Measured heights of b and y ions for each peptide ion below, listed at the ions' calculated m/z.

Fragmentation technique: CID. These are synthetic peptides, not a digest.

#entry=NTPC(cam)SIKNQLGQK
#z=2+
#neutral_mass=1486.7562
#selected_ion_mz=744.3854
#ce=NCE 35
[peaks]
636.840=1000 "y(11)++"
687.364=186 "y(12)++"
687.378=186 "y(6)"
1272.673=102 "y(11)"
815.473=91 "y(7)"
671.333=65 "b(12)++"
1015.589=58 "y(9)"
928.557=49 "y(8)"
573.336=48 "y(5)"
588.314=41 "y(10)++"
332.193=36 "y(3)"
1156.578=32 "b(10)"
673.297=30 "b(6)"
1043.494=29 "b(9)"
1341.658=24 "b(12)"
560.213=22 "b(5)"
607.303=18 "b(11)++"
445.277=18 "y(4)"
1175.620=17 "y(10)"
344.193=16 "y(6)++"
915.435=15 "b(8)"
458.221=13 "b(8)++"
473.181=11 "b(4)"
508.298=11 "y(9)++"
801.392=10 "b(7)"
401.200=9 "b(7)++"
522.251=9 "b(9)++"
275.171=7 "y(2)"
1213.599=6 "b(11)"
408.240=5 "y(7)++"
313.151=5 "b(3)"
216.098=4 "b(2)"
$$$$

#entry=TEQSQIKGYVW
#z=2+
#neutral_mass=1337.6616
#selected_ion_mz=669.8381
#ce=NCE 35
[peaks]
1134.579=1000 "b(10)"
1035.510=433 "b(9)"
567.793=357 "b(10)++"
652.345=310 "y(5)"
554.793=298 "y(9)++"
205.097=257 "y(1)"
687.331=186 "b(6)"
304.166=167 "y(2)"
765.429=164 "y(6)"
980.520=108 "y(8)"
1108.579=91 "y(9)"
574.247=75 "b(5)"
815.426=64 "b(7)"
518.259=64 "b(9)++"
893.488=51 "y(7)"
524.250=49 "y(4)"
359.156=43 "b(3)"
231.098=23 "b(2)"
446.188=21 "b(4)"
619.314=21 "y(10)++"
872.447=20 "b(8)"
467.229=12 "y(3)"
447.248=11 "y(7)++"
383.218=6 "y(6)++"
408.217=5 "b(7)++"
436.727=4 "b(8)++"
490.764=2 "y(8)++"
$$$$

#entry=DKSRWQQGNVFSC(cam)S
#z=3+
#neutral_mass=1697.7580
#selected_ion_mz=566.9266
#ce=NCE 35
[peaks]
797.365=1000 "b(13)++"
717.350=573 "b(12)++"
673.834=570 "b(11)++"
600.299=182 "b(10)++"
500.181=107 "y(4)"
353.113=73 "y(3)"
266.081=66 "y(2)"
465.233=46 "b(7)++"
493.744=31 "b(8)++"
929.459=24 "b(7)"
244.129=21 "b(2)"
244.135=21 "b(4)++"
728.325=16 "y(12)++"
801.400=16 "b(6)"
487.262=15 "b(4)"
401.204=15 "b(6)++"
770.314=12 "y(7)"
599.249=12 "y(5)"
898.372=11 "y(8)"
792.373=10 "y(13)++"
337.174=6 "b(5)++"
713.292=4 "y(6)"
986.480=3 "b(8)"
331.161=2 "b(3)"
1026.431=2 "y(9)"
1199.592=1 "b(10)"
1212.510=1 "y(10)"
$$$$

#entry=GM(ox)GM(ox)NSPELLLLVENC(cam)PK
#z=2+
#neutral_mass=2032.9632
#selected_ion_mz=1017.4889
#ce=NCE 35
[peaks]
1424.782=1000 "y(12)"
859.434=591 "y(7)"
972.518=582 "y(8)"
746.350=542 "y(6)"
647.282=507 "y(5)"
1085.602=340 "y(9)"
915.460=222 "y(16)++"
988.978=218 "y(17)++"
610.196=217 "b(6)"
1387.696=211 "b(13)"
1175.543=189 "b(11)"
1198.686=163 "y(10)"
518.239=158 "y(4)"
1062.459=150 "b(10)"
1288.628=143 "b(12)"
1511.814=137 "y(13)"
836.291=100 "b(8)"
1625.857=90 "y(14)"
1516.739=82 "b(14)"
886.950=81 "y(15)++"
404.196=69 "y(3)"
949.375=61 "b(9)"
1790.812=57 "b(16)"
1327.729=47 "y(11)"
523.164=39 "b(5)"
409.121=33 "b(4)"
1630.781=29 "b(15)"
707.249=28 "b(7)"
756.411=28 "y(13)++"
543.305=28 "y(9)++"
1772.892=24 "y(15)"
1887.865=21 "b(17)"
813.432=16 "y(14)++"
664.368=14 "y(11)++"
1829.914=3 "y(16)"
$$$$

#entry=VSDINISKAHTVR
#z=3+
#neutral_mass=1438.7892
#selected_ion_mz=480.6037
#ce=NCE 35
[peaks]
670.868=1000 "y(12)++"
627.352=959 "y(11)++"
569.838=213 "y(10)++"
513.296=159 "y(9)++"
456.275=75 "y(8)++"
399.733=74 "y(7)++"
187.108=65 "b(2)"
375.235=38 "y(3)"
512.294=37 "y(4)"
302.135=37 "b(3)"
583.331=35 "y(5)"
415.219=27 "b(4)"
533.288=23 "b(10)++"
798.458=16 "y(7)"
356.217=14 "y(6)++"
642.346=14 "b(6)"
274.187=11 "y(2)"
633.346=10 "b(12)++"
529.262=9 "b(5)"
175.119=9 "y(1)"
188.121=9 "y(3)++"
711.426=8 "y(6)"
292.169=6 "y(5)++"
256.651=6 "y(4)++"
729.378=4 "b(7)"
911.542=3 "y(8)"
928.510=2 "b(9)"
429.240=2 "b(8)++"
857.473=1 "b(8)"
1166.616=1 "b(11)"
1025.585=1 "y(9)"
$$$$

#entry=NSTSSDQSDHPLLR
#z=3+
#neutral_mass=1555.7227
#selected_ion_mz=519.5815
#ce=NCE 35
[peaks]
678.331=1000 "y(12)++"
627.807=612 "y(11)++"
584.291=227 "y(10)++"
202.082=112 "b(2)"
721.847=112 "y(13)++"
540.775=96 "y(9)++"
498.340=72 "y(4)"
483.262=69 "y(8)++"
807.312=25 "b(8)"
303.130=24 "b(3)"
419.233=20 "y(7)++"
318.203=17 "y(5)++"
390.162=9 "b(4)"
477.194=5 "b(5)"
592.221=5 "b(6)"
635.271=5 "b(12)++"
635.399=5 "y(5)"
249.674=4 "y(4)++"
750.426=4 "y(6)"
175.119=3 "y(1)"
201.147=2 "y(3)++"
375.716=2 "y(6)++"
922.338=1 "b(9)"
288.203=1 "y(2)"
530.202=1 "b(10)++"
837.458=1 "y(7)"
$$$$

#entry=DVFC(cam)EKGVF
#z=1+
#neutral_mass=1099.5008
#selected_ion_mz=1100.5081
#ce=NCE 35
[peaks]
935.429=1000 "b(8)"
836.361=197 "b(7)"
651.244=100 "b(5)"
985.481=70 "y(8)"
886.413=70 "y(7)"
779.339=66 "b(6)"
450.271=53 "y(4)"
739.344=47 "y(6)"
522.202=31 "b(4)"
579.314=22 "y(5)"
362.171=17 "b(3)"
322.176=1 "y(3)"
$$$$

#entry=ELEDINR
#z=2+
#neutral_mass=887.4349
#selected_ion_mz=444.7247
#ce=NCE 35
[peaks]
289.162=1000 "y(2)"
517.273=423 "y(4)"
402.246=308 "y(3)"
646.315=178 "y(5)"
323.661=177 "y(5)++"
175.119=111 "y(1)"
243.134=53 "b(2)"
372.177=21 "b(3)"
600.288=8 "b(5)"
714.330=7 "b(6)"
487.203=6 "b(4)"
380.203=5 "y(6)++"
759.400=3 "y(6)"
$$$$

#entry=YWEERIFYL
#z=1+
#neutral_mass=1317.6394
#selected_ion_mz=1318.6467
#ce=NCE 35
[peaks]
840.461=1000 "y(6)"
711.419=420 "y(5)"
1187.552=334 "b(8)"
764.336=264 "b(5)"
1024.489=117 "b(7)"
1155.583=63 "y(8)"
877.420=56 "b(6)"
969.504=51 "y(7)"
479.193=39 "b(3)"
608.235=28 "b(4)"
442.234=7 "y(3)"
$$$$